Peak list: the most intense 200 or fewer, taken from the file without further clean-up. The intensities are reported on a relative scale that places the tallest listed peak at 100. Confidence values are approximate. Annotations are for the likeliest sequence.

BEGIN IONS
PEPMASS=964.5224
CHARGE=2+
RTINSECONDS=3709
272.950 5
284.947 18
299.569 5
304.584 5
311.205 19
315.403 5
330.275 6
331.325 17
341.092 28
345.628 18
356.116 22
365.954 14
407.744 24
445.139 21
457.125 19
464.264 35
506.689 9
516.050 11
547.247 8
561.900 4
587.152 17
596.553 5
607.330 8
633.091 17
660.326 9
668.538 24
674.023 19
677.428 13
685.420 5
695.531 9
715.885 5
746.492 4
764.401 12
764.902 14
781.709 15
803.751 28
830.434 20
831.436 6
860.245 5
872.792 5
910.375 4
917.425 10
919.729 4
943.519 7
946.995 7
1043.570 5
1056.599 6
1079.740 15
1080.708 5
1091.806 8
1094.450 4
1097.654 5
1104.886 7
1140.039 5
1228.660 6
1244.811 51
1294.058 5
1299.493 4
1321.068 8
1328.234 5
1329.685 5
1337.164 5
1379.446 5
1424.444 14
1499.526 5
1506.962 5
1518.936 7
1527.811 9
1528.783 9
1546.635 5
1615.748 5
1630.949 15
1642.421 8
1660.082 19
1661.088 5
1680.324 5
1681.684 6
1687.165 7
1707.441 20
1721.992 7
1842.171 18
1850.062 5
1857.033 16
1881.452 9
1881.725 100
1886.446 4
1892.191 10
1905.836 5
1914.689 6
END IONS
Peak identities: 547.247: y(5); 660.326: y(6); 830.434: y(8); 943.519: y(9); 1056.599: y(10); 1228.660: y(12); 1329.685: y(13); 715.885: y(14) 2+; 1527.811: y(15); 764.401: y(15) 2+; 764.902: y(15) 2+ isotope; 831.436: y(8) isotope
Interpretation: ISLSPTTGN(+0.98)LLGLLAEN(+0.98)GR (0.90)
Mods: deamidation on N9 and deamidation on N17
Calculated mass: 1927.0262 Da
Bonds covered: 9 of 18
Protein: Oligomycin sensitivity conferral protein (733114, Q1HPX3)
Position in protein: 95-113
Residues the ladder does not order: I1-S4, G8-N9, G12-L13, A15-R19

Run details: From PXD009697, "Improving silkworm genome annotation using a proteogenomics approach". The analysed material came from Bombyx mori. For digestion, trypsin was used. Source instrument: LTQ Orbitrap.